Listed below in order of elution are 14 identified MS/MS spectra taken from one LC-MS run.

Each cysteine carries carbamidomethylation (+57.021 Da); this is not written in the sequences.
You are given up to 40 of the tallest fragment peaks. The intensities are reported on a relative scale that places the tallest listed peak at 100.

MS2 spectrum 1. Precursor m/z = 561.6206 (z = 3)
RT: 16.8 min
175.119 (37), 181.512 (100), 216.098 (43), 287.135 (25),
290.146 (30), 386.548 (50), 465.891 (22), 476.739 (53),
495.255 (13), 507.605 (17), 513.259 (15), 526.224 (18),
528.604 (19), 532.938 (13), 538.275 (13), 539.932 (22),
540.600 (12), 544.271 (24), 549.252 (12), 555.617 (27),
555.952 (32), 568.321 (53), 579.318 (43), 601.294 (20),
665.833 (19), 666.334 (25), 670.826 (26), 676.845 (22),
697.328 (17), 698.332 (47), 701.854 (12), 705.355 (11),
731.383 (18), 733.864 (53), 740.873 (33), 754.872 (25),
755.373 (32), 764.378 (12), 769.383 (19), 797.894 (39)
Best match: AGAGGPDRGGRYPAGPAR (highly likely)
Molecular formula: C70H111N27O22 | Calculated monoisotopic mass: 1681.8397 Da | Residues the ladder does not order: A1-A3, G4-D7, R8-R11, P13-G15, P16-A17
Labelled peaks:
| m/z | ion |
|---|---|
| 175.119 | y1+ |
| 476.739 | b11++ |
| 495.255 | y15+++ |
| 526.224 | b7+ |
| 555.617 | parent-H2O+++ |
| 555.952 | parent-H2O+++ M+1 |
| 568.321 | y6+ |
| 579.318 | y11++ |
| 670.826 | b15++ |
| 676.845 | y13-NH3++ |
| 705.355 | y14-NH3++ |
| 731.383 | y7+ |
| 733.864 | y15-NH3++ |
| 754.872 | b17++ |
| 755.373 | b17++ M+1 |
| 769.383 | y16-NH3++ |
| 797.894 | y17-NH3++ |

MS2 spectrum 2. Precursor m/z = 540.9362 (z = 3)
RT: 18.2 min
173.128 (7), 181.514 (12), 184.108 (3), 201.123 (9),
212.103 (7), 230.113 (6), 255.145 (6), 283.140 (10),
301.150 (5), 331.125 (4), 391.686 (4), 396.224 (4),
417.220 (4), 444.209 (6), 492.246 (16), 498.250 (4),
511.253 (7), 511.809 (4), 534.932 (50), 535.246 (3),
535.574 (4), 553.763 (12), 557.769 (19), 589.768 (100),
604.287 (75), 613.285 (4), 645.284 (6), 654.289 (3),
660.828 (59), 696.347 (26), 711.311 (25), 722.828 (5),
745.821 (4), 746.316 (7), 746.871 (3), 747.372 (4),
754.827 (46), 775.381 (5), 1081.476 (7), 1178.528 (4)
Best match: AGTAITTSTERDGQGR (highly likely)
Molecular formula: C63H109N23O27 | Calculated monoisotopic mass: 1619.7863 Da | Residues the ladder does not order: T7-D12, G13-R16
Labelled peaks:
| m/z | ion |
|---|---|
| 212.103 | b3-H2O+ |
| 230.113 | b3+ |
| 283.140 | b4-H2O+ |
| 301.150 | b4+ |
| 396.224 | b5-H2O+ |
| 417.220 | y4+ |
| 498.250 | y14+++ |
| 534.932 | parent-H2O+++ |
| 553.763 | y10++ |
| 604.287 | y11++ |
| 660.828 | y12++ |
| 696.347 | y13++ |
| 746.871 | y14++ |
| 747.372 | y14++ M+1 |
| 775.381 | y15++ |

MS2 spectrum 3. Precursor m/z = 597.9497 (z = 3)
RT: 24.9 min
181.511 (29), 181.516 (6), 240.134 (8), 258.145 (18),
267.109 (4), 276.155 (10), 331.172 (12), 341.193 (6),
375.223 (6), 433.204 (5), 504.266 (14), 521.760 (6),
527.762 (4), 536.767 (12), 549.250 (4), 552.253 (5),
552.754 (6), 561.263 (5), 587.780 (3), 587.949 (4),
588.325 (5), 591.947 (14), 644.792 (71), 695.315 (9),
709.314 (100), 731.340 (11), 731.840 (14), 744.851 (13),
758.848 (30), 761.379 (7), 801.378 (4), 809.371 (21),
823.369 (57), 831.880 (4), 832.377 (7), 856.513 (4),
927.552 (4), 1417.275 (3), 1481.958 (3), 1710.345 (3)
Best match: SSRPPREMTMDEVEK (almost certain)
Molecular formula: C72H122N22O27S2 | Calculated monoisotopic mass: 1790.8291 Da | Residues the ladder does not order: S1-R3, P4-R6, E7-T9, M10-D11
Labelled peaks:
| m/z | ion |
|---|---|
| 258.145 | y2-H2O+ |
| 276.155 | y2+ |
| 331.172 | b3+ |
| 341.193 | b6++ |
| 375.223 | y3+ |
| 504.266 | y4+ |
| 521.760 | b9++ |
| 591.947 | parent-H2O+++ |
| 644.792 | b11++ |
| 709.314 | b12++ |
| 731.340 | y12++ |
| 731.840 | y12++ M+1 |
| 758.848 | b13++ |
| 823.369 | b14++ |

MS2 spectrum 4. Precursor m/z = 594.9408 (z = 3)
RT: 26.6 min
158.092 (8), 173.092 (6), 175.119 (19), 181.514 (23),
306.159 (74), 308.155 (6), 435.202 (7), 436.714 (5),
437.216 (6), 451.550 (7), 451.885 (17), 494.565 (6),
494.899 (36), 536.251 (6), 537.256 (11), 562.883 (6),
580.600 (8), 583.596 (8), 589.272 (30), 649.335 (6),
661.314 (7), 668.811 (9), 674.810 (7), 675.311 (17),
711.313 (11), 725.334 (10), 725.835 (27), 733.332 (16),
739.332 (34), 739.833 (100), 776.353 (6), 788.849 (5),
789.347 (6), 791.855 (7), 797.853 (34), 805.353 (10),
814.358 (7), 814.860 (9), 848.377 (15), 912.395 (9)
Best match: ATEERERAEFEEMR (highly likely)
Molecular formula: C72H115N23O28S | Calculated monoisotopic mass: 1781.8003 Da | Residues the ladder does not order: A1-T2, E4-R7, A8-E9, F10-E11
Labelled peaks:
| m/z | ion |
|---|---|
| 158.092 | y1-NH3+ |
| 173.092 | b2+ |
| 175.119 | y1+ |
| 306.159 | y2+ |
| 435.202 | y3+ |
| 436.714 | b7++ |
| 494.565 | y11+++ |
| 674.810 | b11++ |
| 711.313 | y5+ |
| 739.332 | b12++ |

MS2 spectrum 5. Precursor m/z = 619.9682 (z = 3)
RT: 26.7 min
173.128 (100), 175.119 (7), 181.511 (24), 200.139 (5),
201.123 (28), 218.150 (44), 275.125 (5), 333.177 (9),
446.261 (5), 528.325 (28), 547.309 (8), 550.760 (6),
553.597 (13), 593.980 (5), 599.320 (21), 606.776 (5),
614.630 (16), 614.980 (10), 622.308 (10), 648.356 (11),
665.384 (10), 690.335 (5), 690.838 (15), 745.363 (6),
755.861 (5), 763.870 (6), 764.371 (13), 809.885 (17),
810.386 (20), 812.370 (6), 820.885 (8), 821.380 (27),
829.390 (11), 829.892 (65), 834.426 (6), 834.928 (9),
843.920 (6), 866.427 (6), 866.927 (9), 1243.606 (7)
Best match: SIMFHHTNNQTTLDAK (almost certain)
Molecular formula: C79H124N24O26S | Calculated monoisotopic mass: 1856.8839 Da | Residues the ladder does not order: S1-I2, H5-Q10, A15-K16
Labelled peaks:
| m/z | ion |
|---|---|
| 173.128 | a2+ |
| 200.139 | y2-H2O+ |
| 201.123 | b2+ |
| 218.150 | y2+ |
| 333.177 | y3+ |
| 446.261 | y4+ |
| 547.309 | y5+ |
| 648.356 | y6+ |
| 690.335 | y12++ |
| 763.870 | y13++ |
| 812.370 | b14-NH3++ |
| 820.885 | b14++ |
| 829.390 | y14++ |

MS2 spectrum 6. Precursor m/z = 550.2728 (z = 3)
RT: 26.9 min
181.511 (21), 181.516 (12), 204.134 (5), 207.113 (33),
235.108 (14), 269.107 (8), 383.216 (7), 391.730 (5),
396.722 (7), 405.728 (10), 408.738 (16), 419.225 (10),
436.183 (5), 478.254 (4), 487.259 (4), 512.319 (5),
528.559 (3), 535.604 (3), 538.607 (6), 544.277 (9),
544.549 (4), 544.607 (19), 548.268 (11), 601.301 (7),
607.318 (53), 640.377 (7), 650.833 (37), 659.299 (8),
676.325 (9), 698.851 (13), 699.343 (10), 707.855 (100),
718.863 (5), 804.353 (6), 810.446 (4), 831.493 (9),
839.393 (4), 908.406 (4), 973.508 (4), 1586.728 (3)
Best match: AYNSPNADVRSEAVR (highly likely)
Molecular formula: C68H109N23O25 | Calculated monoisotopic mass: 1647.7965 Da | Residues the ladder does not order: A1-Y2, P5-D8, V9-R15
Labelled peaks:
| m/z | ion |
|---|---|
| 207.113 | a2+ |
| 235.108 | b2+ |
| 408.738 | y7++ |
| 436.183 | b4+ |
| 607.318 | y11++ |
| 650.833 | y12++ |
| 698.851 | y13-H2O++ |
| 699.343 | y13-NH3++ |
| 707.855 | y13++ |

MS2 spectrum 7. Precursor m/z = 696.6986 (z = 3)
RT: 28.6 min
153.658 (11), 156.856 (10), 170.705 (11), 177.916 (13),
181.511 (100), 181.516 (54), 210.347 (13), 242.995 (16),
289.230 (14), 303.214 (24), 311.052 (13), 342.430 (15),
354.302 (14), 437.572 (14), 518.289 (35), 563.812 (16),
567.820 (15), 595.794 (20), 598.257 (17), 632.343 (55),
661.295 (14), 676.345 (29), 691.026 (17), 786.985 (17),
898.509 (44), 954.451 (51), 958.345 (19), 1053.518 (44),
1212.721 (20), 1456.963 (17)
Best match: ARGITINTAHVEYETEKR (highly likely)
Molecular formula: C89H146N28O30 | Calculated monoisotopic mass: 2087.0760 Da | Residues the ladder does not order: A1-A9, Y13-E16, K17-R18
Labelled peaks:
| m/z | ion |
|---|---|
| 303.214 | y2+ |
| 518.289 | b10++ |
| 567.820 | b11++ |
| 595.794 | y9++ |
| 632.343 | b12++ |
| 691.026 | parent-NH3+++ |
| 898.509 | b9+ |
| 954.451 | y7+ |
| 1053.518 | y8+ |

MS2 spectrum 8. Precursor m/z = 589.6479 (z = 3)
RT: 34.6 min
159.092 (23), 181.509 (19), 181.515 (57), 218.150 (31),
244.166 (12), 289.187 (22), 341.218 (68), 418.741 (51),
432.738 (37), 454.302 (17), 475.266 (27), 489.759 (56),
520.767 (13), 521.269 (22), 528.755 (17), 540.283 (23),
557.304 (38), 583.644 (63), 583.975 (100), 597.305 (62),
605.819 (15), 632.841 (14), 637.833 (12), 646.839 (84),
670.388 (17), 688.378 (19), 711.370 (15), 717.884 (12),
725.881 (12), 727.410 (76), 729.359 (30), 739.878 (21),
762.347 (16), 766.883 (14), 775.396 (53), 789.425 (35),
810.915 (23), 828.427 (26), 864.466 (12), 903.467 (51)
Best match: SLRAEIGHNTNVWAAK (almost certain)
Molecular formula: C77H123N25O23 | Calculated monoisotopic mass: 1765.9224 Da | Residues the ladder does not order: S1-E5
Labelled peaks:
| m/z | ion |
|---|---|
| 159.092 | imm(W) |
| 218.150 | y2+ |
| 289.187 | y3+ |
| 432.738 | b8++ |
| 475.266 | y4+ |
| 489.759 | b9++ |
| 520.767 | y9++ |
| 540.283 | b10++ |
| 557.304 | b5+ |
| 583.644 | parent-H2O+++ |
| 583.975 | parent-NH3+++ |
| 597.305 | b11++ |
| 605.819 | y11++ |
| 637.833 | b12-H2O++ |
| 646.839 | b12++ |
| 670.388 | b6+ |
| 688.378 | y6+ |
| 727.410 | b7+ |
| 739.878 | b13++ |
| 766.883 | b14-NH3++ |
| 775.396 | b14++ |
| 789.425 | y7+ |
| 810.915 | b15++ |
| 864.466 | b8+ |
| 903.467 | y8+ |

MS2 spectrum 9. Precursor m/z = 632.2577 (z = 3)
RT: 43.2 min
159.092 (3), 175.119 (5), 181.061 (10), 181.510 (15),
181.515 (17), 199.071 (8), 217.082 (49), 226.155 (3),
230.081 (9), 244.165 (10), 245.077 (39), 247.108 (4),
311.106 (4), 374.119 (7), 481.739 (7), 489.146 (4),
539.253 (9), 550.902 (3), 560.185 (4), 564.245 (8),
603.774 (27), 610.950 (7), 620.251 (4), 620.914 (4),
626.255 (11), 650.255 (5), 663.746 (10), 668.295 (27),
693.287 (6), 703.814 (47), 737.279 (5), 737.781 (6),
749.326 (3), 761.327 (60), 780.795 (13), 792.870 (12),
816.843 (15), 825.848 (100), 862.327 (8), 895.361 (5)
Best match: DEEDAEEDRIEEMER (almost certain)
Molecular formula: C73H115N21O36S | Calculated monoisotopic mass: 1893.7534 Da | Residues the ladder does not order: D1-E2, R9-I10, E12-E14
Labelled peaks:
| m/z | ion |
|---|---|
| 175.119 | y1+ |
| 217.082 | a2+ |
| 245.077 | b2+ |
| 374.119 | b3+ |
| 481.739 | y7++ |
| 489.146 | b4+ |
| 539.253 | y8++ |
| 550.902 | y13+++ |
| 560.185 | b5+ |
| 564.245 | y4+ |
| 603.774 | y9++ |
| 626.255 | parent-H2O+++ |
| 668.295 | y10++ |
| 693.287 | y5+ |
| 703.814 | y11++ |
| 761.327 | y12++ |
| 816.843 | y13-H2O++ |
| 825.848 | y13++ |

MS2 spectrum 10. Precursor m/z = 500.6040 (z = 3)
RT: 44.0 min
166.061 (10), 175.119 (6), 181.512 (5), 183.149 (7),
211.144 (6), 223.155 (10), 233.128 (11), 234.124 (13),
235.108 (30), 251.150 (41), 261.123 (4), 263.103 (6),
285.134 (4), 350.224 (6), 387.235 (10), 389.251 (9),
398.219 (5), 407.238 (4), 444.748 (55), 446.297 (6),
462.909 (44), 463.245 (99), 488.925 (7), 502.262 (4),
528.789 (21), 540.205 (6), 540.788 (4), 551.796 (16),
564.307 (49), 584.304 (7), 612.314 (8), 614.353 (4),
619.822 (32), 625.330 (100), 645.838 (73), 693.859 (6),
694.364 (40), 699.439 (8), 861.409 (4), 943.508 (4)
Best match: LHFVDDRLDTLR (almost certain)
Molecular formula: C66H106N20O20 | Calculated monoisotopic mass: 1498.7892 Da | Residues the ladder does not order: R7-D9, T10-L11
Labelled peaks:
| m/z | ion |
|---|---|
| 175.119 | y1+ |
| 223.155 | a2+ |
| 251.150 | b2+ |
| 387.235 | y6++ |
| 389.251 | y3+ |
| 398.219 | b3+ |
| 444.748 | y7++ |
| 462.909 | y11+++ |
| 502.262 | y8++ |
| 551.796 | y9++ |
| 612.314 | b5+ |
| 625.330 | y10++ |
| 693.859 | y11++ |

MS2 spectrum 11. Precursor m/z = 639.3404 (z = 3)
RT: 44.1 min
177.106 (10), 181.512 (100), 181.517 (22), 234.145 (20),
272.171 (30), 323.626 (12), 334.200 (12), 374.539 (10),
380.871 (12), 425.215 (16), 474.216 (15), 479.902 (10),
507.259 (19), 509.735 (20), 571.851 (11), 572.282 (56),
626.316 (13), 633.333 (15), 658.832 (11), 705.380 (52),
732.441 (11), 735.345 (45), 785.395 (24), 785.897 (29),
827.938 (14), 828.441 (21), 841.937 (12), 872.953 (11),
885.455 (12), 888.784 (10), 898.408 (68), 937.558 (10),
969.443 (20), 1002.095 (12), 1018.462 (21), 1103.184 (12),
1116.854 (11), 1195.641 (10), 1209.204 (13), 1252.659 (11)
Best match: ALRPVEDRPFLDCISK (highly likely)
Molecular formula: C84H138N24O25S | Calculated monoisotopic mass: 1914.9986 Da | Residues the ladder does not order: A1-D12
Labelled peaks:
| m/z | ion |
|---|---|
| 234.145 | y2+ |
| 507.259 | y4+ |
| 633.333 | parent-H2O+++ |
| 705.380 | b12++ |
| 785.395 | b13++ |
| 785.897 | b13++ M+1 |
| 841.937 | b14++ |
| 885.455 | b15++ |

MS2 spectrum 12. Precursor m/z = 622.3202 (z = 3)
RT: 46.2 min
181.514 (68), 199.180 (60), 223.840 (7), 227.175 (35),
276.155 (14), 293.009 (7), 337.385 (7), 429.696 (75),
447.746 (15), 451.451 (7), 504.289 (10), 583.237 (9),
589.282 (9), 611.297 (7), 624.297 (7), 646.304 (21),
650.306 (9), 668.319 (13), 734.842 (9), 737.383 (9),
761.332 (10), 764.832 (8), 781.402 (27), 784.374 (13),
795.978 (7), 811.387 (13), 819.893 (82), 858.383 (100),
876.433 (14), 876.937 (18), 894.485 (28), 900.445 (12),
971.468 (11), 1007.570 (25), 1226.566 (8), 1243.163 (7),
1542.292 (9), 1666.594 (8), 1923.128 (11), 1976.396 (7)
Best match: LLAVCHTVIPDGPTDEK (almost certain)
Molecular formula: C81H133N21O27S | Calculated monoisotopic mass: 1863.9400 Da | Residues the ladder does not order: C5-V8, P13-D15, E16-K17
Labelled peaks:
| m/z | ion |
|---|---|
| 199.180 | a2+ |
| 227.175 | b2+ |
| 276.155 | y2+ |
| 429.696 | y8++ |
| 447.746 | b8++ |
| 504.289 | b9++ |
| 583.237 | PDGPTD internal |
| 589.282 | y5+ |
| 646.304 | y6+ |
| 734.842 | y13++ |
| 761.332 | y7+ |
| 784.374 | y14++ |
| 811.387 | y15-NH3++ |
| 819.893 | y15++ |
| 858.383 | y8+ |
| 876.433 | y16++ |
| 876.937 | y16++ M+1 |
| 894.485 | b8+ |
| 971.468 | y9+ |
| 1007.570 | b9+ |

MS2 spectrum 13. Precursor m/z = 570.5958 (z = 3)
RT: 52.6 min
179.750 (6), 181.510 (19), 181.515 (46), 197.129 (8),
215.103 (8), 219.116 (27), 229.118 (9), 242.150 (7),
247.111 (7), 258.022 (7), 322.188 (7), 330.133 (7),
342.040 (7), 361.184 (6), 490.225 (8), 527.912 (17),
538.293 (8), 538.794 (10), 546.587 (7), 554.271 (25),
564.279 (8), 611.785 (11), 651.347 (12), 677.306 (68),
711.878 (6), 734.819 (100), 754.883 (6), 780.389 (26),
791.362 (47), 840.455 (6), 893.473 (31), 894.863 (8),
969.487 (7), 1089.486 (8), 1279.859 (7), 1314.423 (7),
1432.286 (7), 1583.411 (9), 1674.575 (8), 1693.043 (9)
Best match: GALDMDTSWCLERR (highly likely)
Molecular formula: C70H112N22O24S2 | Calculated monoisotopic mass: 1708.7661 Da | Residues the ladder does not order: G1-A2, T7-R14
Labelled peaks:
| m/z | ion |
|---|---|
| 229.118 | LD internal |
| 242.150 | b3+ |
| 527.912 | y12+++ |
| 554.271 | y8++ |
| 611.785 | y9++ |
| 677.306 | y10++ |
| 734.819 | y11++ |
| 791.362 | y12++ |

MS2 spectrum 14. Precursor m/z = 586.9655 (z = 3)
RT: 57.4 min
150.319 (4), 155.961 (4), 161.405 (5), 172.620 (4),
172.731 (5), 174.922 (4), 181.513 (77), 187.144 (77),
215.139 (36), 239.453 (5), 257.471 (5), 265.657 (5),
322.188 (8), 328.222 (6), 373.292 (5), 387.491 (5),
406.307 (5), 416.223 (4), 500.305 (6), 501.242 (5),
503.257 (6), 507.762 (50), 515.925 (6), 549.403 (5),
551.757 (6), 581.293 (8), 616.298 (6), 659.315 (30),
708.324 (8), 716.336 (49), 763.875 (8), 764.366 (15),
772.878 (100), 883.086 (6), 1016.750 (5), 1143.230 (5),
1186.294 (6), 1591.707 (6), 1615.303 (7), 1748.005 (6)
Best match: TLLNSTDPFYREFR (highly likely)
Molecular formula: C80H119N21O24 | Calculated monoisotopic mass: 1757.8737 Da | Residues the ladder does not order: T1-L2, S5-D7, P8-E12, F13-R14
Labelled peaks:
| m/z | ion |
|---|---|
| 187.144 | a2+ |
| 215.139 | b2+ |
| 322.188 | y2+ |
| 328.222 | b3+ |
| 507.762 | y7++ |
| 581.293 | parent-NH3+++ |
| 659.315 | y10++ |
| 716.336 | y11++ |
| 763.875 | y12-H2O++ |
| 764.366 | y12-NH3++ |
| 772.878 | y12++ |

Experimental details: The material is from Chlamydomonas reinhardtii. Recorded for this sample: strain: CC-4422 (dhc1b-3, mt+); genotype: dhc1b-3 temperature-sensitive dynein-2 heavy chain mutant; material: cilia; treatment: 34 °C for 10 hours, in situ DSSO cross-linking; medium: Tris-acetate-phosphate (TAP); extract: DSSO cross-linked peptides, size exclusion chromatography fraction; fraction: SEC B12. Enzyme used for proteolysis: trypsin. The instrument in this experiment was Orbitrap Eclipse.